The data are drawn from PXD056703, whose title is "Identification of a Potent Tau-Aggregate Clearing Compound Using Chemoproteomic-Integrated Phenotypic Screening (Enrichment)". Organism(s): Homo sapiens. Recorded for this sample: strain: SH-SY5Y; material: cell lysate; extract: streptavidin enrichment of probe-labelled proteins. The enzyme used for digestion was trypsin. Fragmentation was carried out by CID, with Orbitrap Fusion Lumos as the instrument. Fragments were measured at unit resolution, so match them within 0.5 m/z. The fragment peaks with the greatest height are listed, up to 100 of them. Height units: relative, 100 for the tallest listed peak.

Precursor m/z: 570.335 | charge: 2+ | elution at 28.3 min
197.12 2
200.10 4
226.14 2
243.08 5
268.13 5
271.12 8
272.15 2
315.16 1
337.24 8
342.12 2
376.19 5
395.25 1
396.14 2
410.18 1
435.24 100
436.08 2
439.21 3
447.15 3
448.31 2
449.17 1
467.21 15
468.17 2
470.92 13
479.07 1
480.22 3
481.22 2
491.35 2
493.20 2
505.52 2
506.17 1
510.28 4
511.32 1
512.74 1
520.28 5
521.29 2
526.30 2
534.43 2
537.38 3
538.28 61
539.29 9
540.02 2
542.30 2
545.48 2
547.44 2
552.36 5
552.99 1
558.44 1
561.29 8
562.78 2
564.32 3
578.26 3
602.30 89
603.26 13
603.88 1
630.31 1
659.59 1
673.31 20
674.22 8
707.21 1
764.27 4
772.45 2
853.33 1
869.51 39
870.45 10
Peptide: AGAAPVAPEK[TMT6plex]
Confidence in the match: 99%
Lower-ranked matches: none
Theoretical neutral mass: 1138.6549 Da; Intensity explained: 83%; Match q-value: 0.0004; Source protein: Rho guanine nucleotide exchange factor 2 (ARHGEF2, Q92974); Protein positions: 790-799; Organism: Homo sapiens; Stretches of unproven order: A1-A3, P5-V6, P8-E9
Matched peaks: 200.10 = b3, 243.08 = a4, 271.12 = b4, 376.19 = y1, 435.24 = y6^2+, 439.21 = a6, 467.21 = b6, 468.17 = b6 isotope, 470.92 = y7^2+, 510.28 = a7, 520.28 = b7-H2O, 521.29 = b7-H2O isotope, 538.28 = b7, 539.29 = b7 isotope, 561.29 = p-H2O^2+, 602.30 = y3, 603.26 = y3 isotope, 673.31 = y4, 674.22 = y4 isotope, 764.27 = b9, 869.51 = y6, 870.45 = y6 isotope